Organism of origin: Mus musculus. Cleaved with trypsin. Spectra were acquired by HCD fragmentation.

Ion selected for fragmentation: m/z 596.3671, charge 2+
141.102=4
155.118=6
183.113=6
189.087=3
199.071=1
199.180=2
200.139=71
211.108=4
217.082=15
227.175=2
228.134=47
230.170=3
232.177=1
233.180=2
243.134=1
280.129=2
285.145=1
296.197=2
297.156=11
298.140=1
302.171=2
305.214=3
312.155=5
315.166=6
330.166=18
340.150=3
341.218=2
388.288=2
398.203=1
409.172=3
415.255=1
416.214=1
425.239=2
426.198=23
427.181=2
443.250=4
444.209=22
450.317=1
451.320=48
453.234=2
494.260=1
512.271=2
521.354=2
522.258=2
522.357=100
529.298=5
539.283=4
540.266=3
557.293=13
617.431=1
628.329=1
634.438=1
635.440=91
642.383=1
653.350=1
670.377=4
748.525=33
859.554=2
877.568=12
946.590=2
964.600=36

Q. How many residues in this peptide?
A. Length: 8 residues.

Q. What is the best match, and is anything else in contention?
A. NISEIIAK[+304.2071]
Certainty: 0.99

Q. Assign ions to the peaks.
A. 451.32 is y1 +K[+304.2071], 522.36 is y2 +A, 635.44 is y3 +I, 748.53 is y4 +I, 877.57 is y5 +E, 964.60 is y6 +S, 228.13 is b2 +NI, 315.17 is b3 +S, 444.21 is b4 +E, 557.29 is b5 +I, 670.38 is b6 +I, 617.43 is y3-H2O, 859.55 is y5-H2O, 946.59 is y6-H2O, 211.11 is b2-NH3, 297.16 is b3-H2O, 298.14 is b3-NH3, 426.20 is b4-H2O, 427.18 is b4-NH3, 539.28 is b5-H2O, 540.27 is b5-NH3, 653.35 is b6-NH3, 200.14 is a2, 416.21 is a4, 529.30 is a5, 642.38 is a6, 189.09 is SE-CO internal, 199.07 is SE-H2O internal, 199.18 is II-CO internal, 217.08 is SE internal, 227.18 is II internal, 243.13 is EI internal, 312.16 is ISE-H2O internal, 330.17 is ISE internal, 443.25 is ISEI internal, 305.21 is whole tag

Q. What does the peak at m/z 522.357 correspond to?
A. The ion y2 gives the peak at m/z 522.357; it corresponds to the last 2 residues (AK), charge 1+.

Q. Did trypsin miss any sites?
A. None were missed.